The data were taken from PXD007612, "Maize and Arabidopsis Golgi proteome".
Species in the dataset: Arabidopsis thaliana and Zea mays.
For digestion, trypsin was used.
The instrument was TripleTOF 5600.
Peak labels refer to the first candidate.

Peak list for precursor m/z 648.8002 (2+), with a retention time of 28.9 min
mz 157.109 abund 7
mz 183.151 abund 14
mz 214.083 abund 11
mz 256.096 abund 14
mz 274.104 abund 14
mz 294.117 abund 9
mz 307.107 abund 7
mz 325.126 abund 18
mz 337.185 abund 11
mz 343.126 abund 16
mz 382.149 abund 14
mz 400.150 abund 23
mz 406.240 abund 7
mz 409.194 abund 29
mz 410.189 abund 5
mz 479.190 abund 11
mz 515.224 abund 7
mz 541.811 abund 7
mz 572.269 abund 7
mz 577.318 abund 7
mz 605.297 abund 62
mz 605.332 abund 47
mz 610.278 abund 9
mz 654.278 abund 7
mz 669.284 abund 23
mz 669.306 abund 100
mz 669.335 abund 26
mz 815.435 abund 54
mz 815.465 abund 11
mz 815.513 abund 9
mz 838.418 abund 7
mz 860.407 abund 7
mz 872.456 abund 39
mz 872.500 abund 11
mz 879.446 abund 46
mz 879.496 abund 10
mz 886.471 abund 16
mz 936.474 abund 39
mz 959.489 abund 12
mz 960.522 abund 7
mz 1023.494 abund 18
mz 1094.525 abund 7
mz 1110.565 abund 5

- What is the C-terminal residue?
  Arginine (R)

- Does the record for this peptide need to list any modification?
  Yes; acetylation on the N-terminus and oxidation on M11.

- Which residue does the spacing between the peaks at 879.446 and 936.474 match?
  It works out to 57.028, which fits glycine (G) (residue mass 57.021).

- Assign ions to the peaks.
  409.194: y3, 572.269: y4, 669.306: y5, 879.446: y7, 936.474: y8, 1023.494: y9, 1110.565: y10, 274.104: b3, 515.224: b6, 157.109: y1-H2O, 256.096: b3-H2O, 343.126: b4-H2O, 400.150: b5-H2O, 610.278: b7-H2O

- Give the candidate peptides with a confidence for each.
  [Acetyl]-SGSSGPLPYSM[Oxidation]R - 99%

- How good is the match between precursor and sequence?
  The theoretical m/z is 648.7981, which gives an error of +3.3 ppm.